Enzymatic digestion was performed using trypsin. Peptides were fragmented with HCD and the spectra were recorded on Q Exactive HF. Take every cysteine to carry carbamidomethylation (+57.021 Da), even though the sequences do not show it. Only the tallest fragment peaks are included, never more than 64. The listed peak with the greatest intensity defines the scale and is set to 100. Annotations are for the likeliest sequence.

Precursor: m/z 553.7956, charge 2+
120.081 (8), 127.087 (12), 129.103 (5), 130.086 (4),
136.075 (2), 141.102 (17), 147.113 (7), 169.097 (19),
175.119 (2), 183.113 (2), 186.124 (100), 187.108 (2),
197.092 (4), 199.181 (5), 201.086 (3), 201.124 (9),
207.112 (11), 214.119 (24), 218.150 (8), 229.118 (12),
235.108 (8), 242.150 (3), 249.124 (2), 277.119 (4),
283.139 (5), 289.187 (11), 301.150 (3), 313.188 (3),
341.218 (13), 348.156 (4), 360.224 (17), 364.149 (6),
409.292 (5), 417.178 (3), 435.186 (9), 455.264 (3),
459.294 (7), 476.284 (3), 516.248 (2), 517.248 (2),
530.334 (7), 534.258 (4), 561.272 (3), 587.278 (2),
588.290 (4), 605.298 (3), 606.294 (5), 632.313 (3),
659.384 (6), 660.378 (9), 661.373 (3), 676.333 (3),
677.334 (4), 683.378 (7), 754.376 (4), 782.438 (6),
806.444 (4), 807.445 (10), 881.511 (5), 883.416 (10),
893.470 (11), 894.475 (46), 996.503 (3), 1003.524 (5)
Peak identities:
| m/z | ion |
|---|---|
| 147.113 | y1 |
| 218.150 | y2 |
| 289.187 | y3 |
| 360.224 | y4 |
| 459.294 | y5 |
| 530.334 | y6 |
| 806.444 | y8 |
| 893.470 | y9 |
| 214.119 | b2 |
| 301.150 | b3 |
| 129.103 | y1-H2O |
| 130.086 | y1-NH3 |
| 201.124 | y2-NH3 |
| 197.092 | b2-NH3 |
| 283.139 | b3-H2O |
| 186.124 | a2 |
| 169.097 | int. VS-H2O |
| 187.108 | int. VS |
| 201.086 | int. EA |
| 207.112 | int. SF-CO |
| 235.108 | int. SF |
| 242.150 | int. AVA |
| 249.124 | int. FE-CO |
| 277.119 | int. FE |
| 313.188 | int. AVAA |
| 348.156 | int. FEA |
| 364.149 | int. SFE |
| 435.186 | int. SFEA |
| 120.081 | F immonium |
ID: NVSFEAVAAAK (prob. 0.99)
Elemental formula: C49H79N13O16 | Calculated monoisotopic mass: 1105.5768 Da | Precursor error: -0.1 ppm | Bonds covered: 8 of 10 | Observed mass: 1105.577 Da | Stretches of unproven order: N1-V2, F4-E5